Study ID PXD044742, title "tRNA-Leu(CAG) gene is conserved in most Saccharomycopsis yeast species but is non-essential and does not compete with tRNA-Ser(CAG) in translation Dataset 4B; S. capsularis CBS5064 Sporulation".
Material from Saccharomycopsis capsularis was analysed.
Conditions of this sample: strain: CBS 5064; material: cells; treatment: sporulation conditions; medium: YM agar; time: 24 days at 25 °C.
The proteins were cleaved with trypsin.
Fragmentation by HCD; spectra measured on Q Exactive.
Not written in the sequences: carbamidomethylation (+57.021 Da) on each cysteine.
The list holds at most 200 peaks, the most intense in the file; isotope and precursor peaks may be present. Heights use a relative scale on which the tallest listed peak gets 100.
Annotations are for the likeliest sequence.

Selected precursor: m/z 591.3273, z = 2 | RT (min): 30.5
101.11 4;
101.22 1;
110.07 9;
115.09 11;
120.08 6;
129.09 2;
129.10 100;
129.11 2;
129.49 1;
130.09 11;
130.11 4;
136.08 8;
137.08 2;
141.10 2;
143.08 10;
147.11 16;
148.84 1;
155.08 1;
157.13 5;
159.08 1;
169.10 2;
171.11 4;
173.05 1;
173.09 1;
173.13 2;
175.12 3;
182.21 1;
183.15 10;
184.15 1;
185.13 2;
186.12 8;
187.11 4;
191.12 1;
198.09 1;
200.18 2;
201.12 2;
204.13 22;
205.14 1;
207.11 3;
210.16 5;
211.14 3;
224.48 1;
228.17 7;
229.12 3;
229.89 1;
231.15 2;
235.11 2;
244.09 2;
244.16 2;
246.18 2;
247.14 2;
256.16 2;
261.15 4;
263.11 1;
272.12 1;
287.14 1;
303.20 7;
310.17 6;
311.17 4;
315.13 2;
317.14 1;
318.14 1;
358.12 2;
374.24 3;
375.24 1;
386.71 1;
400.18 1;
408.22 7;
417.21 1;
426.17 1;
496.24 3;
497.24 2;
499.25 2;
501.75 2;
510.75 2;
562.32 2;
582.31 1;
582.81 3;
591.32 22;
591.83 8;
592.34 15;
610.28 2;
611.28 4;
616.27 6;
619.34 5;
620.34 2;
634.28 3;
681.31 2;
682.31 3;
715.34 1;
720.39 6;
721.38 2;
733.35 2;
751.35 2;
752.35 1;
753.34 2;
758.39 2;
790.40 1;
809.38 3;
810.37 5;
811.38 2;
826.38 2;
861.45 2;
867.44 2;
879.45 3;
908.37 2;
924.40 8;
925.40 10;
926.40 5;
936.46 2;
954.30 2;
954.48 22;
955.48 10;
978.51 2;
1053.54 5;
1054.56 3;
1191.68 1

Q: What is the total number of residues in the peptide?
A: 12 residues long.

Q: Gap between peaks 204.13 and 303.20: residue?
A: The gap amounts to 99.07; the matching residue is valine (V) at residue mass 99.07.

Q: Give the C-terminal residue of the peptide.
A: Lysine, symbol K.

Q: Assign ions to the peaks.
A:
101.11	a1+
120.08	F immonium
129.10	y1-H2O+
130.09	y1-NH3+
147.11	y1+
186.12	y2-H2O+
187.11	y2-NH3+
200.18	a2+
204.13	y2+
205.14	y2+ isotope
210.16	b2-H2O+
211.14	b2-NH3+
228.17	b2+
303.20	y3+
310.17	y7++
317.14	internal GSTA
374.24	y4+
375.24	y4+ isotope
562.32	y6+
582.31	precursor-H2O++
582.81	precursor-NH3++
619.34	y7+
620.34	y7+ isotope
720.39	y8+
790.40	b8-H2O+
861.45	b9-H2O+
867.44	y9+
879.45	b9+
954.48	y10+
955.48	y10+ isotope
978.51	b10+
1053.54	y11+

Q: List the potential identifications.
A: KVSFTGSTAVGK (99%)